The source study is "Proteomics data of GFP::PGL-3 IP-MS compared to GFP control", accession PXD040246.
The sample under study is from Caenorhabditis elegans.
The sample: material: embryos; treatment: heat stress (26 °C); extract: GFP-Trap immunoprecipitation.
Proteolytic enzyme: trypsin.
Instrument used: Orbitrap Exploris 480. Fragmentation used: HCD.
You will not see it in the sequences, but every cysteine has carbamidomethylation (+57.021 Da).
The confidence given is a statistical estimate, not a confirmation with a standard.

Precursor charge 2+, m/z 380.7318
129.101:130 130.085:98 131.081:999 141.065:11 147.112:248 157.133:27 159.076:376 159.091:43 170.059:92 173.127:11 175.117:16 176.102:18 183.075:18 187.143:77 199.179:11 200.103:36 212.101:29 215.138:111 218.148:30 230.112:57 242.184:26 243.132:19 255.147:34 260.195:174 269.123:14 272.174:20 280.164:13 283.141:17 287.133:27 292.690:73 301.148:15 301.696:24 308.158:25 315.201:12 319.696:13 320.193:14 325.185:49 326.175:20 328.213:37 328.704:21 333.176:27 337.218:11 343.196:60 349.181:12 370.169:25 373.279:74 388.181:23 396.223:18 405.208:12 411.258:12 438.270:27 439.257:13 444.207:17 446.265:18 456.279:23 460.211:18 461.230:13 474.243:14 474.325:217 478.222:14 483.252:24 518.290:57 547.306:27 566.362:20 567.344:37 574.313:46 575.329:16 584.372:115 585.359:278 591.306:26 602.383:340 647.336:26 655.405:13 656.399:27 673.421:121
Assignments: 131.08: a2 | 159.08: b2 | 602.38: y5 | 585.36: y5-NH3 | 147.11: y1 | 474.33: y4 | 260.20: y2 | 129.10: y1-H2O | 673.42: y6 | 584.37: y5-H2O | 215.14: int TL | 130.09: y1-NH3 | 187.14: int TL-CO | 373.28: y3 | 292.69: y5-H2O 2+ | 343.20: int QTL | 230.11: int QT | 325.19: int QTL-H2O | 200.10: int AQ | 212.10: int QT-H2O | 287.13: b3 | 656.40: y6-NH3 | 242.18: y2-H2O | 370.17: b4-H2O | 301.70: y5 2+ | 483.25: b5-H2O | 388.18: b4 | 456.28: int QTLL | 328.70: y6-NH3 2+ | 283.14: int AQT-H2O | 301.15: int AQT | 269.12: b3-H2O | 655.41: y6-H2O | 337.22: y6 2+ | 141.07: b2-H2O
Sequence: SAQTLLK - 0.99
Share of listed intensity explained: 81%
Bond coverage: 6 of 6
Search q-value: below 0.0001